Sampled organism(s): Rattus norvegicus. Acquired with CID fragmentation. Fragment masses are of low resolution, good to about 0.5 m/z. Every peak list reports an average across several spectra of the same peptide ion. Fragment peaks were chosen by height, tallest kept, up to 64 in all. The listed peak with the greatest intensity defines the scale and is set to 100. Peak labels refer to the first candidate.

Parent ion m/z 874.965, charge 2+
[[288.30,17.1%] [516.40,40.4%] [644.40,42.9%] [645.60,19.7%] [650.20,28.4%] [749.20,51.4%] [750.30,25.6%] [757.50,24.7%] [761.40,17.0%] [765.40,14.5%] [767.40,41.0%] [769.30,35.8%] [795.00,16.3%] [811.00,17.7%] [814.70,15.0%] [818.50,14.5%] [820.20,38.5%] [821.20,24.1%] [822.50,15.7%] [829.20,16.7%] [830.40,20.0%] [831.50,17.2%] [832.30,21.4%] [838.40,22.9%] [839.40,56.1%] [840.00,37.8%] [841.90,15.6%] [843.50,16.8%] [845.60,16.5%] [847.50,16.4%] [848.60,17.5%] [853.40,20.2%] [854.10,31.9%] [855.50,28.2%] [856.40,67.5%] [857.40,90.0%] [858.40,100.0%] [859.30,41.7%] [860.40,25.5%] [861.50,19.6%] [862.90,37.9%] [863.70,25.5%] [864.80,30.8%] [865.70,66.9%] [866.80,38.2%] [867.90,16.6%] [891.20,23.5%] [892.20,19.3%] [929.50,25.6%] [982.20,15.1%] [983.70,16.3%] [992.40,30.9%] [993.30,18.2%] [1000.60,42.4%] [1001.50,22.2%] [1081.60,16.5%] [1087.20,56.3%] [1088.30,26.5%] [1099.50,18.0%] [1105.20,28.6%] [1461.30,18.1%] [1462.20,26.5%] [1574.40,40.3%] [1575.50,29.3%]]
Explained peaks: 288.30 [y2 +IR], 516.40 [y4 +DI], 644.40 [y5 +Q], 757.50 [y6 +L], 858.40 [y7 +T], 929.50 [y8 +A], 1000.60 [y9 +A], 1099.50 [y10 +V], 650.20 [b5], 749.20 [b6 +V], 820.20 [b7 +A], 891.20 [b8 +A], 992.40 [b9 +T], 1081.60 [y10-H2O], 865.70 [p-H2O 2+], 645.60 [y5 M+1], 750.30 [b6 M+1], 821.20 [b7 M+1], 859.30 [y7 M+1], 993.30 [b9 M+1], 1001.50 [y9 M+1]
Peptide matches:
1) Q(-17.03)EYFVVAATLQDIIR: 99%
Theoretical neutral mass: 1747.9145 Da | Share of listed intensity explained: 38% | Bond coverage: 8 of 14